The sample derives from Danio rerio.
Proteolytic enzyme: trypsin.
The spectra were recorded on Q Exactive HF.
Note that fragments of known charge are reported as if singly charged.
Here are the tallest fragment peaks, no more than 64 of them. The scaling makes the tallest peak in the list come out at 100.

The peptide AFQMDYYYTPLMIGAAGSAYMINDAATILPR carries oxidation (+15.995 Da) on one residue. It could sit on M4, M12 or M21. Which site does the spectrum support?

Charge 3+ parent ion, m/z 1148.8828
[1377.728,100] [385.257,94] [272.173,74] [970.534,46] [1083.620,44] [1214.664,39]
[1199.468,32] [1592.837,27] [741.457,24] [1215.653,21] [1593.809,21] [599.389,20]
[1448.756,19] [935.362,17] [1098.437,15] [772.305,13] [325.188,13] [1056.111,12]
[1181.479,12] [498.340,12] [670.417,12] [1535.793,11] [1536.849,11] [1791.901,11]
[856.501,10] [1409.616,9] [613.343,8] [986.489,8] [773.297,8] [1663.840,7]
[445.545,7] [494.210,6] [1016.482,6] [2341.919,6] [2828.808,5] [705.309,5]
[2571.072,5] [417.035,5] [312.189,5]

Assigned site M4: AFQM(+15.99)DYYYTPLMIGAAGSAYMINDAATILPR. Modification at M4 explains b7 at 935.362, b8 at 1098.437 and b9 at 1199.468; modification at M12 does not. Looking at b9 at 1199.468, y11 at 1214.664 and y12 at 1377.728, the match is with M4, not with M21.

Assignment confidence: near certain, 99%
Annotation:
* 272.173 = y2
* 385.257 = y3
* 494.210 = b4
* 498.340 = y4
* 599.389 = y5
* 670.417 = y6
* 741.457 = y7
* 772.305 = b6
* 856.501 = y8
* 935.362 = b7
* 970.534 = y9
* 1083.620 = y10
* 1098.437 = b8
* 1181.479 = b9-H2O
* 1199.468 = b9
* 1214.664 = y11
* 1377.728 = y12
* 1409.616 = b11
* 1448.756 = y13
* 1535.793 = y14
* 1592.837 = y15
* 1663.840 = y16
* 1791.901 = y18